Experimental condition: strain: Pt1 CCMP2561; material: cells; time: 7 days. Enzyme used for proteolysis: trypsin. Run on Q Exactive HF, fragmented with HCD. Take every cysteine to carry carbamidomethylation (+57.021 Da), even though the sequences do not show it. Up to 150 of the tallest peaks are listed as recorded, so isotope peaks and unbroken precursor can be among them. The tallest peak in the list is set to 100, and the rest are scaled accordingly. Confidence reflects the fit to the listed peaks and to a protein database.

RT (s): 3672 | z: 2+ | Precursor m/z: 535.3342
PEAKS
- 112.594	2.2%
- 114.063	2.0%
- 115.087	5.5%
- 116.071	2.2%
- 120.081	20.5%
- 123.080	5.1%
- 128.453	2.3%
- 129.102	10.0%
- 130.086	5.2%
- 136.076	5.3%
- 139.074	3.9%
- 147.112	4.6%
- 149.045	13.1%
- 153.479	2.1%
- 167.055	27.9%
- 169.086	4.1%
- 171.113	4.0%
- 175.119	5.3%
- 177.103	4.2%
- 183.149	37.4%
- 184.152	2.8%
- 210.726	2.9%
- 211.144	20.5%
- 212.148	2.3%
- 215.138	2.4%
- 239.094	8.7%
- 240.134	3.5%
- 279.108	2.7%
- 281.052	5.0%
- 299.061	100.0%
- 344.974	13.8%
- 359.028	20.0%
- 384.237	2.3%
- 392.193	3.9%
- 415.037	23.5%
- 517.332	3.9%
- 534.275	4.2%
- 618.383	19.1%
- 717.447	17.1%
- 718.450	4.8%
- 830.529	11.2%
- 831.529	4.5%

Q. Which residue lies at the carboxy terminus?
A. The residue is lysine (K).

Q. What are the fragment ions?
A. 147.112 -> y1 +K, 517.332 -> y5, 618.383 -> y6 +T, 717.447 -> y7 +V, 830.529 -> y8 +L, 240.134 -> b3 +AAP, 129.102 -> y1-H2O, 130.086 -> y1-NH3, 115.087 -> a2, 718.450 -> y7 iso1, 831.529 -> y8 iso1

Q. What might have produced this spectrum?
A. AAPLVTGLSLK, high, 99%

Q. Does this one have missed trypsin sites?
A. There are none.

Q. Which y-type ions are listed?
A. y1, y5, y6, y7 and y8.